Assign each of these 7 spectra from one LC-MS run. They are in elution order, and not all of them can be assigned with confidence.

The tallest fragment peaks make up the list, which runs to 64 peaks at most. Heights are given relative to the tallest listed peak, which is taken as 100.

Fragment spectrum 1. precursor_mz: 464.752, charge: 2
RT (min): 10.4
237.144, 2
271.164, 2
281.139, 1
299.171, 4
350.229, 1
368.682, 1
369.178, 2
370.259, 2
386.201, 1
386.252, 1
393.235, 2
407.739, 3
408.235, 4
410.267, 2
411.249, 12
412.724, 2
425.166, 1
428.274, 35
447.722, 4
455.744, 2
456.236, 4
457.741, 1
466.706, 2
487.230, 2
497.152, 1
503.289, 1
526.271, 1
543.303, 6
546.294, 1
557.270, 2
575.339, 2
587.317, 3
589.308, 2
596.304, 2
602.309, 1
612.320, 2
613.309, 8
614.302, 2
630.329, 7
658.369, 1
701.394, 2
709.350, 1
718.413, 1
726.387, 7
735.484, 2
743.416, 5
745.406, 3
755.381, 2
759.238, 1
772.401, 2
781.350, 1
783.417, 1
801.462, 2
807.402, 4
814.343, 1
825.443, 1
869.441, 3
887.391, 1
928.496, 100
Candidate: NALSDPRR (prob. 98%)
Modifications: none | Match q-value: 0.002 | Specificity: one end was not made by the enzyme | Residues whose order the peaks leave open: N1-A2, P6-R8
Assigned peaks: {"y3": 428.274, "y4": 543.303, "y5": 630.329, "y6": 743.416, "b3": 299.171, "b4": 386.201, "y3-NH3": 411.249, "y4-NH3": 526.271, "y5-H2O": 612.320, "y5-NH3": 613.309, "y6-NH3": 726.387, "b4-NH3": 369.178, "p-H2O^2": 455.744, "p-NH3^2": 456.236, "p": 928.496}

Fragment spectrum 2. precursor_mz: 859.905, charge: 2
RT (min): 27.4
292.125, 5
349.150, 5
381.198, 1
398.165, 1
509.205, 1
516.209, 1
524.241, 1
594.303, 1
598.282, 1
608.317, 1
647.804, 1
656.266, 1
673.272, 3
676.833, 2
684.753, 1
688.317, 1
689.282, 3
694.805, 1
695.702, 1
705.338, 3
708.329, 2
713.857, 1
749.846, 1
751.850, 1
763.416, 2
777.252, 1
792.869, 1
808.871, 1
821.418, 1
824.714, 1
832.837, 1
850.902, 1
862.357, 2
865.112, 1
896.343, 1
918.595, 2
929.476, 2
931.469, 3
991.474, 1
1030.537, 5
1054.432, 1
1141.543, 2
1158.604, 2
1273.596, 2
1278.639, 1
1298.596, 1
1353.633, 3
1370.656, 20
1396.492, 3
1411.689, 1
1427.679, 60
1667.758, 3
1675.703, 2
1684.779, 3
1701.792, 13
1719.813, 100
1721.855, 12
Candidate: YQGPNQ(+0.98)TGTYNLAYK (prob. 40%); or YQGPN(+0.98)QTGTYNLAYK (prob. 30%)
Same sequence; the site is what is uncertain.
Assigned peaks (best match): {"y8": 929.476, "y9": 1030.537, "y11": 1273.596, "y12": 1370.656, "y13": 1427.679, "b2": 292.125, "b3": 349.150, "b6": 689.282, "y10-H2O": 1141.543, "y12-NH3": 1353.633, "y12-H2O^2": 676.833, "y13-H2O^2": 705.338, "p-H2O^2": 850.902, "int GPNQ(+0.98)": 398.165}

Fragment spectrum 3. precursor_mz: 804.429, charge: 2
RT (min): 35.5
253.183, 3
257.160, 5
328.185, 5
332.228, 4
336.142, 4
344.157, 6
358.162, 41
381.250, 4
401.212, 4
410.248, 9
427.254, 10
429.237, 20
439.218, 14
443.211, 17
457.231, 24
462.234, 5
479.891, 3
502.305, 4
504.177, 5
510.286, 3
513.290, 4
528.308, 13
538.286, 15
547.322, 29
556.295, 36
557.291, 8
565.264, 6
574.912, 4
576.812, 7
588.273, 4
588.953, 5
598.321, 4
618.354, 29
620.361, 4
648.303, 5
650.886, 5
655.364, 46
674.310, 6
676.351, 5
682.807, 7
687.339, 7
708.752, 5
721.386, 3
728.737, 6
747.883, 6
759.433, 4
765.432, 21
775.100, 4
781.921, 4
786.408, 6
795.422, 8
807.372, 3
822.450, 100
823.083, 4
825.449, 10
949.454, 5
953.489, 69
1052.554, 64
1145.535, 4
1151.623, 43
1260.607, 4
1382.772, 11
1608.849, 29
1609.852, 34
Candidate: LDEVVVMGFASQK(+57.02)K (prob. 70%); or LDEVVVMGFASQKK(+57.02) (prob. 5%)
Same sequence; the site is what is uncertain.
Assigned peaks (best match): {"y2": 332.228, "y4": 547.322, "y5": 618.354, "y6": 765.432, "y7": 822.450, "y8": 953.489, "y9": 1052.554, "y10": 1151.623, "y13^2": 747.883, "b3": 358.162, "b4": 457.231, "b5": 556.295, "b6": 655.364, "b7": 786.408, "b4-H2O": 439.218, "b5-H2O": 538.286, "a4": 429.237, "p-H2O^2": 795.422, "int EVV": 328.185, "int SQK(+57.02)": 401.212, "int EVVV": 427.254, "int DEVV": 443.211}

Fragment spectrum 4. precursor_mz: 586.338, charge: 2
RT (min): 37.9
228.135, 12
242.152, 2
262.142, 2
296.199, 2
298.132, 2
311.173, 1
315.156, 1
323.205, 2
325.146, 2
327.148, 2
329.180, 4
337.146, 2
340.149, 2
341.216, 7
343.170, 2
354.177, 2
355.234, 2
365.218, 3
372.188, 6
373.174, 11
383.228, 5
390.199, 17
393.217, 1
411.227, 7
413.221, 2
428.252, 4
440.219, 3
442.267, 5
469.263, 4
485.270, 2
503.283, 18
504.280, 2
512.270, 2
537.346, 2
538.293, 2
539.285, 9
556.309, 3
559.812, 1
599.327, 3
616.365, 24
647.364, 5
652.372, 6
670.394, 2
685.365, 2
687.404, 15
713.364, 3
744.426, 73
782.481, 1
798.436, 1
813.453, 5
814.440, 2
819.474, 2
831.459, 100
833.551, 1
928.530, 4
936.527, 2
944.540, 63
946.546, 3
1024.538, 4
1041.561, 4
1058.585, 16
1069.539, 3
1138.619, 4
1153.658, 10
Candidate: LNLSGALIQDK (prob. 99%)
Modifications: none | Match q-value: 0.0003 | Specificity: one end was not made by the enzyme | Residues whose order the peaks leave open: D10-K11
Assigned peaks: {"y2": 262.142, "y3": 390.199, "y4": 503.283, "y5": 616.365, "y6": 687.404, "y7": 744.426, "y8": 831.459, "y9": 944.540, "y10": 1058.585, "b2": 228.135, "b3": 341.216, "b4": 428.252, "b5": 485.270, "b6": 556.309, "b8": 782.481, "y3-H2O": 372.188, "y3-NH3": 373.174, "y8-H2O": 813.453, "y8-NH3": 814.440, "y10-NH3": 1041.561, "b3-H2O": 323.205, "b4-NH3": 411.227, "b6-H2O": 538.293, "b6-NH3": 539.285, "b7-NH3": 652.372, "int IQ": 242.152, "int LSGA": 329.180, "int LIQ": 355.234}

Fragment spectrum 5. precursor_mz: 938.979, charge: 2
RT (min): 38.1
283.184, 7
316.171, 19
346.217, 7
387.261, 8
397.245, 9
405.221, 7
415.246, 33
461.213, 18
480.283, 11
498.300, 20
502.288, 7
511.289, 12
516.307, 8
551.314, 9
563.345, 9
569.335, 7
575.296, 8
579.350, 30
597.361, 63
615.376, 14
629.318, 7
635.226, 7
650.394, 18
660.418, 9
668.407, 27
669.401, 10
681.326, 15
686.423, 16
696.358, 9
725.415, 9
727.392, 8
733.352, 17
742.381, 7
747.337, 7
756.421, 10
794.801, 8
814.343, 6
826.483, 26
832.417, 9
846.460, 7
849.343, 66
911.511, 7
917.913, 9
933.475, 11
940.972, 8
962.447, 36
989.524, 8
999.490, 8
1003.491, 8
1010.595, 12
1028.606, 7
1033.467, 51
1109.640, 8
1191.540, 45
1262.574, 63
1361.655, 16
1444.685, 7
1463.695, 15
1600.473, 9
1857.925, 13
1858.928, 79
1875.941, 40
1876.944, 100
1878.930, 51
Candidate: ITTVTVAGTAIDC(+57.02)LNN(+0.98)GR (prob. 70%); or ITTVTVAGTAIDC(+57.02)LN(+0.98)NGR (prob. 15%)
Same sequence; the site is what is uncertain.
Assigned peaks (best match): {"y4": 461.213, "y7": 849.343, "y8": 962.447, "y9": 1033.467, "y11": 1191.540, "y12": 1262.574, "y13": 1361.655, "y13^2": 681.326, "b5": 516.307, "b6": 615.376, "b7": 686.423, "b11": 1028.606, "y14-H2O": 1444.685, "b4-H2O": 397.245, "b5-H2O": 498.300, "b6-H2O": 597.361, "b7-H2O": 668.407, "b8-H2O": 725.415, "b9-H2O": 826.483, "b11-H2O": 1010.595, "p": 1876.944}

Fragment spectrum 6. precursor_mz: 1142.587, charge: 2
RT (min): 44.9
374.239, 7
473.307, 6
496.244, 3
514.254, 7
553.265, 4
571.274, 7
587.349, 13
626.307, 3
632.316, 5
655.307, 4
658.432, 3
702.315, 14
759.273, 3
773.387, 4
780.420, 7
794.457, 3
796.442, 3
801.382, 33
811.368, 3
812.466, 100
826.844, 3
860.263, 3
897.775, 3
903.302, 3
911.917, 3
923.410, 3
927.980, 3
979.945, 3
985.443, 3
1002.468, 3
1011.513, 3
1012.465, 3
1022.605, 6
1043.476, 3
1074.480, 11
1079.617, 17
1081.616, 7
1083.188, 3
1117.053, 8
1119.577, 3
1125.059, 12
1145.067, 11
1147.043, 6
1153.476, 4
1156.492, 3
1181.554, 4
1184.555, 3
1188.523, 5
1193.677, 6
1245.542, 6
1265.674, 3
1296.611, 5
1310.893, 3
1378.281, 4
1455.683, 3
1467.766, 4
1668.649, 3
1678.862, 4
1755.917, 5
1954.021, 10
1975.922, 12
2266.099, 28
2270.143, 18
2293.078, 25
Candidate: QTTVTGMVSDANGPIPGANVNLK (prob. 90%)
Modifications: none | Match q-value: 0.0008 | Specificity: one end was not made by the enzyme | Residues whose order the peaks leave open: Q1-T3, T5-A11, P14-I15, P16-A18, N21-K23
Assigned peaks: {"y3": 374.239, "y4": 473.307, "y5": 587.349, "y8": 812.466, "y10": 1022.605, "y11": 1079.617, "y12": 1193.677, "y19^2": 927.980, "y20": 1954.021, "y17-H2O": 1678.862, "b5-NH3": 514.254, "b6-NH3": 571.274, "b7-NH3": 702.315, "b8-NH3": 801.382, "b10-H2O": 1002.468, "b11-NH3": 1074.480, "b12-NH3": 1188.523, "b13-NH3": 1245.542, "b15-NH3": 1455.683}

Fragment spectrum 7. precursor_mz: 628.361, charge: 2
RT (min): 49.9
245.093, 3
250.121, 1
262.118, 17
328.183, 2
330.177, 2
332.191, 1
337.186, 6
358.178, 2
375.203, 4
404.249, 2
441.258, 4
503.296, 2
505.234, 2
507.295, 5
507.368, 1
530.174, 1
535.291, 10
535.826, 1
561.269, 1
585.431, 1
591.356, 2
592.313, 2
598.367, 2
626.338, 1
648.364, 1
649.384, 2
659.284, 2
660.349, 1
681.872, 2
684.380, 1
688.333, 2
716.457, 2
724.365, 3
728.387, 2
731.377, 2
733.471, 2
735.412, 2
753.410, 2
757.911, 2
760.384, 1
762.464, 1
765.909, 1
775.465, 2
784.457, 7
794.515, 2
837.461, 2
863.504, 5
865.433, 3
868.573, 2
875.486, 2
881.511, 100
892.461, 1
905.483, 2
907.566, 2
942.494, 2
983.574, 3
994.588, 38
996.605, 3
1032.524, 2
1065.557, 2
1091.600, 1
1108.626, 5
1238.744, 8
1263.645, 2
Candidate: FNLPN(-17.03)GLLGISK (prob. 35%)
Assigned peaks: {"y4": 404.249, "y8": 784.457, "y9": 881.511, "y9^2": 441.258, "y10": 994.588, "y11": 1108.626, "b2": 262.118, "b3": 375.203, "y9-H2O": 863.504, "b2-NH3": 245.093, "b3-NH3": 358.178, "b9-NH3": 892.461, "b11-H2O": 1091.600}

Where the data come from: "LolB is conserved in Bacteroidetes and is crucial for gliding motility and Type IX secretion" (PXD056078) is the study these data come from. Taxonomy: Flavobacterium johnsoniae. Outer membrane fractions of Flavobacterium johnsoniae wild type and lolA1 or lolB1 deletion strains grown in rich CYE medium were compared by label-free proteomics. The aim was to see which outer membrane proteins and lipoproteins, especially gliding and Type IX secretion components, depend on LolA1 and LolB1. Digestion: trypsin. Instrument | timsTOF Pro.